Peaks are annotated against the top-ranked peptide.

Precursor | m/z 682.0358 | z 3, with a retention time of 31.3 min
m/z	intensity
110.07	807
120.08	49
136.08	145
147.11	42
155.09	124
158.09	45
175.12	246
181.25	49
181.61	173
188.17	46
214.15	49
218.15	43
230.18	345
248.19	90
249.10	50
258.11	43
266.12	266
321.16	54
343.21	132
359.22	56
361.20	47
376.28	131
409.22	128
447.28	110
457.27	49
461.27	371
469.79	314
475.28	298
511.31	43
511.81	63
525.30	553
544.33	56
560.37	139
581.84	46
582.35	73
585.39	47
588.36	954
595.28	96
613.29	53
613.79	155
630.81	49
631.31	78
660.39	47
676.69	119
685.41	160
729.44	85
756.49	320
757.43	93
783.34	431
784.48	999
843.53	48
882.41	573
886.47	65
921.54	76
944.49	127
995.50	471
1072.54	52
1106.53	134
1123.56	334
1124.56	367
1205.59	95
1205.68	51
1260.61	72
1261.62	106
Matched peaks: 175.12: y1 +R, 409.22: y3 +AY, 595.28: y5 +GE, 783.34: y7 +GM, 882.41: y8 +V, 995.50: y9 +I, 1123.56: y10 +Q, 1260.61: y11 +H, 630.81: y11^2+, 588.36: b4, 685.41: b5 +P, 784.48: b6 +V, 921.54: b7 +H, 461.27: b7^2+, 525.30: b8^2+ +Q, 581.84: b9^2+ +I, 158.09: y1-17, 321.16: y2-17, 1106.53: y10-17, 457.27: b3-18, 447.28: a3, 258.11: internal GEA, 266.12: internal HQ, 110.07: imm. H, 136.08: imm. Y, 1124.56: y10 isotope, 1261.62: y11 isotope
Possible identities: {"[TMT6plex]-SGTLPVHQIVGMGEAYR": "99%"}
Mass error: +4.0 ppm
Intensity explained: 67%
Cleavages seen: 10 of 16
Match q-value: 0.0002
Protein match: Cysteine desulfurase IscS (iscS, P0A6B9)
Protein positions: 241-257

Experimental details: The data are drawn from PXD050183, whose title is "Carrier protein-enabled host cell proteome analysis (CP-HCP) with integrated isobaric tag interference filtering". Sample: Escherichia coli. Conditions of this sample: strain: DH5-alpha; material: cell lysate digest; medium: LB broth. Digestion enzyme: trypsin. These are HCD spectra acquired on Orbitrap Fusion.